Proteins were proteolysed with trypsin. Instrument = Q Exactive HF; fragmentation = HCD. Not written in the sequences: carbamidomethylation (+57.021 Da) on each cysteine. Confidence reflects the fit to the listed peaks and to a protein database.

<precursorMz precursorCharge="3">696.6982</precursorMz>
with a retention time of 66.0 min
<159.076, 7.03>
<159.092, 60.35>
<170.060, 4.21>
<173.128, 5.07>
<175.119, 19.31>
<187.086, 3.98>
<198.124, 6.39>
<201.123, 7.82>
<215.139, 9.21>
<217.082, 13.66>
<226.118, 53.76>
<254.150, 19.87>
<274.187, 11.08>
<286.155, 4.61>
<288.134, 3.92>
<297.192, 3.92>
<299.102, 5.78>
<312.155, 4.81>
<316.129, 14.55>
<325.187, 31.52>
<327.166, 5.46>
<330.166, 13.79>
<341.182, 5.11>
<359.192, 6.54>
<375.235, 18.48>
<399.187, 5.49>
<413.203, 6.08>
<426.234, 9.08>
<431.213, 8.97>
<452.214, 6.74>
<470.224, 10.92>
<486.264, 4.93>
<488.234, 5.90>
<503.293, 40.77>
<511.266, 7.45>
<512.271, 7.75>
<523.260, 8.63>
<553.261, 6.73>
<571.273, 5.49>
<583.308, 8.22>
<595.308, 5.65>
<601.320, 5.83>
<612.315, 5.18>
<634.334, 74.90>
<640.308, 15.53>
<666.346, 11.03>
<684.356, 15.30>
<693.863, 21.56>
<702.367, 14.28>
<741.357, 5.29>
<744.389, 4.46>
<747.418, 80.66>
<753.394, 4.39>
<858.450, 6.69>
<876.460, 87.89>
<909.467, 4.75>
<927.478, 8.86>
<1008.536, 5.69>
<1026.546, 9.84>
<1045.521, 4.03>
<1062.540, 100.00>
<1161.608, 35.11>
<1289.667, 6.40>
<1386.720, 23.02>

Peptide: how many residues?
Peptide length = 18 residues.

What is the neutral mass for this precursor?
With 1.00728 as the proton mass, (m/z − 1.00728) × 3 = 2087.073 Da.

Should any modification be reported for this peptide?
Modifications to report: none.

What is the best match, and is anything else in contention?
ASISELTPQVWEIMQTVR [0.99]

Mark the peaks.
175.119 y1
274.187 y2
375.235 y3
503.293 y4
634.334 y5
747.418 y6
876.460 y7
1062.540 y8
1161.608 y9
1289.667 y10
1386.720 y11
693.863 y11^2
744.389 y12^2
159.076 b2
359.192 b4
488.234 b5
601.320 b6
702.367 b7
927.478 b9
1026.546 b10
486.264 y4-17
858.450 y7-18
1045.521 y8-17
523.260 y8-17^2
254.150 b3-18
341.182 b4-18
470.224 b5-18
583.308 b6-18
684.356 b7-18
909.467 b9-18
1008.536 b10-18
173.128 int SI-28
198.124 int PQ-28
201.123 int SI
215.139 int LT
217.082 int SE
226.118 int PQ
286.155 int VW
288.134 int WE-28
312.155 int ISE-18
316.129 int WE
325.187 int PQV
327.166 int TPQ
330.166 int ISE
426.234 int TPQV
431.213 int SELT
511.266 int PQVW
640.308 int PQVWE
753.394 int PQVWEI
159.092 W immonium

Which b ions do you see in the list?
b2, b4, b5, b6, b7, b9 and b10.

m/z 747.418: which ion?
m/z: 747.418 | Ion: y6 | Description: the last 6 residues (IMQTVR), charge 1+